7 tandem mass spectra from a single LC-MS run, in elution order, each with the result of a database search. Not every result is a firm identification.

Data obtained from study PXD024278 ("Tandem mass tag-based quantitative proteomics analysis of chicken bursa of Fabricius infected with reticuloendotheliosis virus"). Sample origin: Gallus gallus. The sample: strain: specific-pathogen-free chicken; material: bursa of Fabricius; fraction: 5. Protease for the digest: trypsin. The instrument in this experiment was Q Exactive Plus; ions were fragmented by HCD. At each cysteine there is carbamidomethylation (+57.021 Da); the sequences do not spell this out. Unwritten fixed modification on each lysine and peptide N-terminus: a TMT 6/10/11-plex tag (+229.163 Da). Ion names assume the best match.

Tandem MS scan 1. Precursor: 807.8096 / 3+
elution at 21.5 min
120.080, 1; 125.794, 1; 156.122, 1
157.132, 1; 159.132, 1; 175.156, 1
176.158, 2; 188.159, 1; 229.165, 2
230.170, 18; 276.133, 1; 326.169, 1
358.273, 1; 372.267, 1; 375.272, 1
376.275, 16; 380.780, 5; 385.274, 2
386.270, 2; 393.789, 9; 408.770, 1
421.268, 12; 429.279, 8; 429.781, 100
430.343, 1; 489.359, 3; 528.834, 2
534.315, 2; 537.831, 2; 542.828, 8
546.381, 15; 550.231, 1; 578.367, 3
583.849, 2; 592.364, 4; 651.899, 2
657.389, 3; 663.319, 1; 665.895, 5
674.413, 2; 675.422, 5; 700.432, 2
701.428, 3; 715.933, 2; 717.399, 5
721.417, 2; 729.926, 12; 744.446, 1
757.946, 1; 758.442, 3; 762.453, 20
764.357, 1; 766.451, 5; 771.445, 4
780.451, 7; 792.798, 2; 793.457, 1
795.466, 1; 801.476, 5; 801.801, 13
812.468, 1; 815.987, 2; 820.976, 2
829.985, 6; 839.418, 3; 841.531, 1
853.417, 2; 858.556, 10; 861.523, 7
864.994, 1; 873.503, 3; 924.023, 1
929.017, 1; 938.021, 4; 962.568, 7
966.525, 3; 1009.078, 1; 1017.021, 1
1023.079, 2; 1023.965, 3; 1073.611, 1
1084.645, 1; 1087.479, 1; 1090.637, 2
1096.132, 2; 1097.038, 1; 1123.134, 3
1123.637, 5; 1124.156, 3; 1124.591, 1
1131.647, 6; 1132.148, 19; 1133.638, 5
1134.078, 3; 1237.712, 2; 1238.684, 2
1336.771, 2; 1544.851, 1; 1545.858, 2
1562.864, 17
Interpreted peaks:
mz,ion
120.080,imm. F
230.170,intact tag
276.133,FQ internal
326.169,PEV internal
358.273,a1
372.267,b2^2
376.275,y1
386.270,b1
421.268,b3-NH3^2
429.781,b3^2
489.359,y2
534.315,b5-NH3^2
542.828,b5^2
546.381,y3
583.849,b6-NH3^2
592.364,b6^2
657.389,b7-NH3^2
665.895,b7^2
675.422,y4
721.417,b8-NH3^2
729.926,b8^2
744.446,y5-H2O
762.453,y5
771.445,b9-H2O^2
780.451,b9^2
801.476,prec-H2O^3
801.801,prec-NH3^3
820.976,b10-H2O^2
829.985,b10^2
841.531,b3-NH3
858.556,b3
861.523,y6
864.994,b11-NH3^2
873.503,b11^2
929.017,b12-H2O^2
938.021,b12^2
962.568,y7
966.525,b13^2
1009.078,y14-H2O^2
1023.079,b14^2
1073.611,y8-NH3
1084.645,b5
1090.637,y8
1336.771,y10
1544.851,y12-H2O
1545.858,y12-H2O M+1
1562.864,y12
Putative peptide: RKDPEVFQTVSEGLK picked at isotope +1
ID confidence: 99%
Matched intensity: 70%
Cleavages seen: 13 of 14
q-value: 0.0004
Observed mass: 2420.407 Da (M+1 peak)
Order not shown by the fragments: P4-E5

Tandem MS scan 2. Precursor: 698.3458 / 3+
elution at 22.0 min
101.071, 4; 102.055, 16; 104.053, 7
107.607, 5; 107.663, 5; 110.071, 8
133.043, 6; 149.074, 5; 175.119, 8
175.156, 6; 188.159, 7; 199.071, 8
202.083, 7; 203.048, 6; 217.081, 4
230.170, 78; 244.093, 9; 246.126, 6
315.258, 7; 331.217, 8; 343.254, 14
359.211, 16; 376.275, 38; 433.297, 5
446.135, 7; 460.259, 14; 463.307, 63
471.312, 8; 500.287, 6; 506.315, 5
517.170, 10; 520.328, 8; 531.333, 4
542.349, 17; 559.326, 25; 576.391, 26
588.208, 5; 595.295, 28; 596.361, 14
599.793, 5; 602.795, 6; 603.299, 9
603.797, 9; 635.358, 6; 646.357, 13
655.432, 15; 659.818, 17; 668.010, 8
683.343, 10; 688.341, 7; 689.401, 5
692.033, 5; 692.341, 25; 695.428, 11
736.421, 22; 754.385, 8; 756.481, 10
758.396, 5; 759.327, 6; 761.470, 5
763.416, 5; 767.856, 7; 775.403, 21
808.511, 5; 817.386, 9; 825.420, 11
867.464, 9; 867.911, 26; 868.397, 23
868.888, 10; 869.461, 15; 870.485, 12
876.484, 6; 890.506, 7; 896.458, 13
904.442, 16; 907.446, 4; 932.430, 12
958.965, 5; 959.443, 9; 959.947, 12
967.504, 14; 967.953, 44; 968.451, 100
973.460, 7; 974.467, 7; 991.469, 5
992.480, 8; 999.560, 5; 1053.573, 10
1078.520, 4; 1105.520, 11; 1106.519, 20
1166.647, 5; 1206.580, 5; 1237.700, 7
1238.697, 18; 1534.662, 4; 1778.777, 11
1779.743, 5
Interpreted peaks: nothing assigned
Putative peptide: unknown
Observed mass: 2092.016 Da

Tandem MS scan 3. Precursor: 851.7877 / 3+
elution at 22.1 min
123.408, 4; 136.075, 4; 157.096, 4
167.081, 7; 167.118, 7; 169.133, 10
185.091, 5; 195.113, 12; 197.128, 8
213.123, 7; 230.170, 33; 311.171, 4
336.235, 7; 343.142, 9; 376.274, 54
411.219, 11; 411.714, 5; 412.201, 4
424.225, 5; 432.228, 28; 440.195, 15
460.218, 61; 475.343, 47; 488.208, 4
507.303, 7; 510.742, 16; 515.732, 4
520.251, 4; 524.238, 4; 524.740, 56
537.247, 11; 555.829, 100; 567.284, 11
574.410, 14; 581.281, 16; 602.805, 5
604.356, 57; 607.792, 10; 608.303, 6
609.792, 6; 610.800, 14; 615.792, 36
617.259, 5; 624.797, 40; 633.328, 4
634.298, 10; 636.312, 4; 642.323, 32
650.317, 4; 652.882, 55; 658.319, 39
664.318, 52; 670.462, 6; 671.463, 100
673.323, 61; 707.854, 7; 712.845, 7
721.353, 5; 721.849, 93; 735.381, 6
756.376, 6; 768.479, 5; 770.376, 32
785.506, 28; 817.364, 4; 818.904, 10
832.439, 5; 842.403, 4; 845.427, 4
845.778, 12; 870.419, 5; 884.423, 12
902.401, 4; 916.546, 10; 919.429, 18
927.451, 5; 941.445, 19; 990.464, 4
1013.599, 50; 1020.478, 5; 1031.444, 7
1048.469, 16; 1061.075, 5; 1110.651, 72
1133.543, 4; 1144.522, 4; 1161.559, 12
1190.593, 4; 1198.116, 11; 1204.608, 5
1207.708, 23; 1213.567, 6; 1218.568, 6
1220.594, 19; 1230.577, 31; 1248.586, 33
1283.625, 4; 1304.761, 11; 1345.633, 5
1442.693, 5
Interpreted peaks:
mz,ion
157.096,SP-CO internal
167.081,SP-H2O internal
167.118,PP-CO internal
169.133,PV-CO internal
185.091,SP internal
195.113,PP internal
197.128,PV internal
230.170,intact tag
311.171,NPV internal
336.235,y4^2
343.142,PMN internal
376.274,y1
432.228,b2
440.195,PPMN internal
460.218,b6^2
475.343,y2
488.208,DSRE internal
507.303,y7^2
515.732,b7-H2O^2
524.740,b7^2
537.247,PPPMN internal
555.829,y8^2
574.410,y3
581.281,b8^2
604.356,y9^2
615.792,b9-H2O^2
624.797,b9^2
634.298,PPPPMN internal
636.312,PPMNPV internal
652.882,y10^2
664.318,b10-H2O^2
671.463,y4
673.323,b10^2
712.845,b11-H2O^2
721.849,b11^2
768.479,y5-NH3
770.376,b12^2
785.506,y5
818.904,b13^2
845.778,prec-NH3^3
884.423,b14^2
902.401,b6-NH3
916.546,y6
919.429,b6
941.445,b15^2
1013.599,y7
1020.478,a7
1031.444,b7-NH3
1048.469,b7
1110.651,y8
1144.522,b8-NH3
1161.559,b8
1207.708,y9
1220.594,a9
1230.577,b9-H2O
1248.586,b9
1304.761,y10
1345.633,b10
1442.693,b11
Putative peptide: SDSREDEISPPPPMNPVVK picked at isotope +1
ID confidence: 99%
Matched intensity: 83%
Cleavages seen: 14 of 18
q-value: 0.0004
Species: Gallus gallus
Observed mass: 2552.341 Da (M+1 peak)
Order not shown by the fragments: S1-D2, S3-D6

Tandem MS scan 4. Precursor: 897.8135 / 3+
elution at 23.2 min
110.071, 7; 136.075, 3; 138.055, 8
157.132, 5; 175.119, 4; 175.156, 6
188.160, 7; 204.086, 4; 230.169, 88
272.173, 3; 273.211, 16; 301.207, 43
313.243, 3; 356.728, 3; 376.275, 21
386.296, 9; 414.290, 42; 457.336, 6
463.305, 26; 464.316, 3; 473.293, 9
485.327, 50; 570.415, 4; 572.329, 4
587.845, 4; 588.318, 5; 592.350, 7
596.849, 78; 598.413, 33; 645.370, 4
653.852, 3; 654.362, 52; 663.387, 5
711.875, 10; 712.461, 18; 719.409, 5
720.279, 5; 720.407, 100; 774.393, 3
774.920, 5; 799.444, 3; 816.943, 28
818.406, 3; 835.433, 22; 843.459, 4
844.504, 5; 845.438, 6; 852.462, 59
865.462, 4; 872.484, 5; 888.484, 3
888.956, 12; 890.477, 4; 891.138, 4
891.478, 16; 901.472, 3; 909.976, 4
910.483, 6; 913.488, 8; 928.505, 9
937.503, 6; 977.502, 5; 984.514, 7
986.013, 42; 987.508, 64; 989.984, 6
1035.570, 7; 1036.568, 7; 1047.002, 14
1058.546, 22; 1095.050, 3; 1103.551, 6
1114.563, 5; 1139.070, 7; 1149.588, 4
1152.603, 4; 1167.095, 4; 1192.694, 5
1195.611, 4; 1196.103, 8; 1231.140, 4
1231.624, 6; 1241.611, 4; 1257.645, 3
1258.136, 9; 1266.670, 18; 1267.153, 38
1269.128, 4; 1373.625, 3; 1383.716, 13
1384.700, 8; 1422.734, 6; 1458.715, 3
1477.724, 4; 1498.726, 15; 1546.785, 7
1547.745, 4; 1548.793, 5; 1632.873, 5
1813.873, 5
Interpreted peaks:
mz,ion
230.169,intact tag
273.211,a1
301.207,b1
376.275,y1
386.296,a2
414.290,b2
457.336,a3
463.305,y2
473.293,DK internal
485.327,b3
570.415,a4
587.845,y7-H2O^2
588.318,DDK internal
592.350,y3
596.849,y7^2
598.413,b4
645.370,y4-H2O
654.362,y8^2
663.387,y4
711.875,y9^2
720.407,y5
816.943,y11^2
818.406,y6-NH3
835.433,y6
843.459,y12-H2O^2
852.462,y12^2
872.484,b6
891.478,prec-H2O^3
909.976,y13^2
910.483,y13^2 M+1
928.505,b13^2
977.502,b14-NH3^2
986.013,b14^2
987.508,b7
989.984,y14^2
1047.002,y15^2
1058.546,b8
1103.551,y16^2
1114.563,b17^2
1139.070,y17^2
1192.694,y7
1195.611,y18^2
1196.103,y18^2 M+1
1383.716,b11
1422.734,y9
1498.726,b12
1632.873,y11
Putative peptide: ALALNCDAPLDDKN(deam)GAESK picked at isotope +1
ID confidence: 90%
Matched intensity: 76%
Cleavages seen: 17 of 18
Species: Gallus gallus
Observed mass: 2690.419 Da (M+1 peak)
Order not shown by the fragments: P9-L10

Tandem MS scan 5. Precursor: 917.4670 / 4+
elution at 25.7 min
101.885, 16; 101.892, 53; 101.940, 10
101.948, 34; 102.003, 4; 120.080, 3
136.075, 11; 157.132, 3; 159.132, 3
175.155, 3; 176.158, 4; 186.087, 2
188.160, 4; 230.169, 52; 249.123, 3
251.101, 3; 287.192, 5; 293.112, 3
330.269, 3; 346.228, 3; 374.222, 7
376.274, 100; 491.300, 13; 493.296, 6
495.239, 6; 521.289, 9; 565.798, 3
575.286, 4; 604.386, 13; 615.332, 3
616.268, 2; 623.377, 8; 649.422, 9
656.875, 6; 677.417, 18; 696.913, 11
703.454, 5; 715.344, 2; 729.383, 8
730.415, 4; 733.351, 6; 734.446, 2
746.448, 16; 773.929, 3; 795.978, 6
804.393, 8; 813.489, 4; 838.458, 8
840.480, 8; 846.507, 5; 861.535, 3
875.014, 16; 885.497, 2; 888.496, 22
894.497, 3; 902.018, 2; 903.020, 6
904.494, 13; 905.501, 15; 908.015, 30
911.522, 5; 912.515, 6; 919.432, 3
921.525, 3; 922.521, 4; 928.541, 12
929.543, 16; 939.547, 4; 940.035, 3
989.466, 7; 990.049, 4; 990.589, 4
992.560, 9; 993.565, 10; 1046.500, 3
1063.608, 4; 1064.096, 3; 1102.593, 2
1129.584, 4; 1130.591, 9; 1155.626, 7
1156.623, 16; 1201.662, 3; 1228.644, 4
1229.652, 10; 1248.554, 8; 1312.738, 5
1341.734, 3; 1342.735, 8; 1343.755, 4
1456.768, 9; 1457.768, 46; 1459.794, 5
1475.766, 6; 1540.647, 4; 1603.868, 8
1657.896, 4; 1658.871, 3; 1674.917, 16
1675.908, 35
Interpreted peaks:
mz,ion
120.080,imm. F
136.075,imm. Y
230.169,intact tag
376.274,y1
575.286,b3
623.377,y7^2
696.913,y8^2
715.344,b5-H2O
733.351,b5
746.448,y9^2
795.978,y10^2
804.393,b6
846.507,y11^2
875.014,y12^2
888.496,y6
939.547,y13^2
989.466,b8
990.049,y14^2
1046.500,b9
1063.608,y15^2
1248.554,b11
1540.647,b13
Putative peptide: TEDGTANAGSDYEFTEGTVVFKPGETQK picked at isotope +1
ID confidence: 99%
Matched intensity: 32%
Cleavages seen: 17 of 27
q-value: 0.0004
Observed mass: 3665.839 Da (M+1 peak)
Order not shown by the fragments: T1-D3, G4-T5, N7-A8, S10-D11, Y12-E13, P23-Q27

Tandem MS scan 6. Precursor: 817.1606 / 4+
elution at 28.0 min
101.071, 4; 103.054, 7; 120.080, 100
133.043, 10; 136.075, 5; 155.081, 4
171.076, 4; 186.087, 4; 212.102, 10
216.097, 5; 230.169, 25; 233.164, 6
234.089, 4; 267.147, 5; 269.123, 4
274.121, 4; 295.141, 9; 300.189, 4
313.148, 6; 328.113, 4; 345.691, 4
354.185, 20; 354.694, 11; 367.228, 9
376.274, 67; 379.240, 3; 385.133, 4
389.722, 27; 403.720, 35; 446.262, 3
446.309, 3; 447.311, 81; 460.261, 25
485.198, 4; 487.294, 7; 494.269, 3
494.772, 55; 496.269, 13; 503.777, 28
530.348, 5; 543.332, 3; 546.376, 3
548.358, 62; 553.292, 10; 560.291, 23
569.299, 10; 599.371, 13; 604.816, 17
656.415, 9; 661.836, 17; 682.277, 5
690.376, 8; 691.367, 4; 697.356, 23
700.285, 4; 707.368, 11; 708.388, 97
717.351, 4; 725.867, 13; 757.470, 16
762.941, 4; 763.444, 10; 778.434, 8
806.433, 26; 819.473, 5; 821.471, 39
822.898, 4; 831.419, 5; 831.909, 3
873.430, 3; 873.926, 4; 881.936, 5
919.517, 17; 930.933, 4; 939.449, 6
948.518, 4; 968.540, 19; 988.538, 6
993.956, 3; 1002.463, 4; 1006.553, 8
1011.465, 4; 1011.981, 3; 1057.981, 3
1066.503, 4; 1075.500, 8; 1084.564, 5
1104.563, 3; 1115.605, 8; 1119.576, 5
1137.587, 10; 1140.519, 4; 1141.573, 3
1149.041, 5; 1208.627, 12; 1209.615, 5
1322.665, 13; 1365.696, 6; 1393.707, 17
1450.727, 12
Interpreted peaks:
mz,ion
101.071,imm. Q
120.080,imm. F
133.043,imm. C(cam)
155.081,GP internal
186.087,AN internal
212.102,PN internal
216.097,NT internal
230.169,intact tag
267.147,FF-CO internal
269.123,GPN internal
274.121,IC internal
295.141,FF internal
300.189,VLS internal
313.148,PNT internal
345.691,y4-H2O^2
354.185,b5^2
354.694,y4^2
367.228,b1
376.274,y1
403.720,b6^2
447.311,y2
460.261,b7^2
485.198,PNTN(deam)G internal
494.772,b8-H2O^2
496.269,b2
503.777,b8^2
530.348,y3-H2O
548.358,y3
553.292,b3
560.291,b9-H2O^2
569.299,b9^2
604.816,b10^2
661.836,b11^2
690.376,y4-H2O
691.367,y4-NH3
697.356,b12^2
707.368,b5
708.388,y4
717.351,b13-NH3^2
725.867,b13^2
778.434,a6
806.433,b6
821.471,y5
822.898,b15-NH3^2
831.419,b15^2
873.430,b16-NH3^2
873.926,b16-NH3^2 M+1
881.936,b16^2
919.517,b7
930.933,b17-NH3^2
939.449,b17^2
968.540,y6
988.538,b8-H2O
1002.463,b19-H2O^2
1006.553,b8
1066.503,b20-H2O^2
1075.500,b20^2
1115.605,y7
1119.576,b9-H2O
1137.587,b9
1140.519,b21-NH3^2
1149.041,b21^2
1208.627,b10
1322.665,b11
1393.707,b12
1450.727,b13
Putative peptide: HEGPGVLSMANAGPNTN(deam)GSQFFICTAK picked at isotope +1
ID confidence: 85%
Alternative assignments: anything else (15%)
Matched intensity: 85%
Cleavages seen: 22 of 26
Observed mass: 3264.613 Da (M+1 peak)
Order not shown by the fragments: P4-G5, P14-N15, G18-Q20

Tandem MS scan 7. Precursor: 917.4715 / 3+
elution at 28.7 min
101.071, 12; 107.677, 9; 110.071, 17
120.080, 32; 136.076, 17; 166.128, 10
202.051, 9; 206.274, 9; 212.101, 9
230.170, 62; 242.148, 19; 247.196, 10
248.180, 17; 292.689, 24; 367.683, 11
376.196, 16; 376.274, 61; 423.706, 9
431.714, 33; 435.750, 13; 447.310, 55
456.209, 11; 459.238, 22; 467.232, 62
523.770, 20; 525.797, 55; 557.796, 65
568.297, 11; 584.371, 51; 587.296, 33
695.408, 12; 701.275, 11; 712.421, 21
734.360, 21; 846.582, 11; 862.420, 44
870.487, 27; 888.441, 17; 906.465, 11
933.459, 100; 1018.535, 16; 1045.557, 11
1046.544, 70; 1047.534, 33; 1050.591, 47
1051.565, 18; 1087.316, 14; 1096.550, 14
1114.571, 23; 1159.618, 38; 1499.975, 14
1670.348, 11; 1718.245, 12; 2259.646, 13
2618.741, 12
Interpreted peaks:
mz,ion
101.071,imm. Q
110.071,imm. H
120.080,imm. F
136.076,imm. Y
230.170,intact tag
242.148,LQ internal
292.689,y3^2
376.274,y1
435.750,y6^2
447.310,y2
459.238,b2
525.797,y8-CH4SO^2
557.796,y8^2
584.371,y3
587.296,b3
695.408,y4-NH3
712.421,y4
734.360,b4
862.420,b5
870.487,y6
933.459,b6
1046.544,b7
1096.550,y8-H2O
1114.571,y8
1159.618,b8
Putative peptide: NN(deam)QFQALLQYADPM(ox)SAQHAK
ID confidence: 50%
Alternative assignments: N(deam)NQFQALLQYADPM(ox)SAQHAK (45%); N(deam)NQFQALLQYADP(ox)MSAQHAK (5%)
Observed mass: 2749.393 Da